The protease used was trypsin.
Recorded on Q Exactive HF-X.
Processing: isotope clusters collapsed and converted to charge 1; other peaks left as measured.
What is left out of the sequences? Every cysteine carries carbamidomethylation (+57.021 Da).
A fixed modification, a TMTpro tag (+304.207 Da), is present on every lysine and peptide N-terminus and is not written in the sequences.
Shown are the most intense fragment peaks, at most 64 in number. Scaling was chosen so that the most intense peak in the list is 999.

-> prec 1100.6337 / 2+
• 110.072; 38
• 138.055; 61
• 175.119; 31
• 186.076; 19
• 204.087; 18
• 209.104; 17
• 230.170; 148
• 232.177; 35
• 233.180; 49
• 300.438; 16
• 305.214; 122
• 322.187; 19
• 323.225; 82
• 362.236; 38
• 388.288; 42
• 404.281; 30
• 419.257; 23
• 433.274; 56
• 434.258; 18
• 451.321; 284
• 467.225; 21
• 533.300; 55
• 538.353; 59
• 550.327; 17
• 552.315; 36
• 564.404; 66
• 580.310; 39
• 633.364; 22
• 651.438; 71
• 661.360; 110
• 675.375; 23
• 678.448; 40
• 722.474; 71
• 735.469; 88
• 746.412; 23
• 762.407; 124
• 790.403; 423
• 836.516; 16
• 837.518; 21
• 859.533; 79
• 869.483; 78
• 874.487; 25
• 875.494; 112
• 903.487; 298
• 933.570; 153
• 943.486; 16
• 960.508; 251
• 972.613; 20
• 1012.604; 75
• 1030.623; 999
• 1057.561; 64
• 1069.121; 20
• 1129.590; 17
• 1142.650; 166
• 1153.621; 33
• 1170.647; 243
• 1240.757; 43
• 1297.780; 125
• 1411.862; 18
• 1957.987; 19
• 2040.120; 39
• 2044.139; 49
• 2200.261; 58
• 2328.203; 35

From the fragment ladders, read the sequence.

Precursor m/z = 1100.6337, charge = 2+, neutral mass = 2199.253 Da.

Series: y; read from: C-terminus; start: water plus a proton (19.018):
y1 451.321: +432.303 = K(+304.21)
y2 564.404: +113.083 = L/I
y3 678.448: +114.044 = N
y4 735.469: +57.021 = G
y5 836.516: +101.047 = T
y6 933.570: +97.054 = P
y7 1030.623: +97.053 = P
y9 1240.757: +210.134 = maybe L/I + P; order not shown
y10 1297.780: +57.023 = G
Gap from the last y ion to MH+: 902.48 = an open gap

Series: b; read from: N-terminus; start: a proton (1.007):
b1 362.236: +361.229 = G with the terminal +304.21
b2 419.257: +57.021 = G
b3 533.300: +114.043 = N
b4 661.360: +128.060 = Q
b5 790.403: +129.043 = E
b6 903.487: +113.084 = L/I
b7 960.508: +57.021 = G
b8 1057.561: +97.053 = P
b9 1170.647: +113.086 = L/I

The peptide GGNQEIGPLPPTGNLK is the match, with a theoretical mass of 2199.251 Da. The masses do not tell L from I, so that choice is not read from the ladders.

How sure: firm
Fragment ions: 451.321: y1 | 564.404: y2 | 678.448: y3 | 735.469: y4 | 836.516: y5 | 933.570: y6 | 1030.623: y7 | 1240.757: y9 | 1297.780: y10 | 362.236: b1 | 419.257: b2 | 533.300: b3 | 661.360: b4 | 790.403: b5 | 903.487: b6 | 960.508: b7 | 1057.561: b8 | 1170.647: b9 | 1012.604: y7-H2O | 943.486: b7-NH3 | 1153.621: b9-NH3 | 633.364: a4 | 762.407: a5 | 875.494: a6 | 1142.650: a9 | 2200.261: prec | 467.225: internal-PPTGN | 580.310: internal-PPTGNL | 305.214: cleaved tag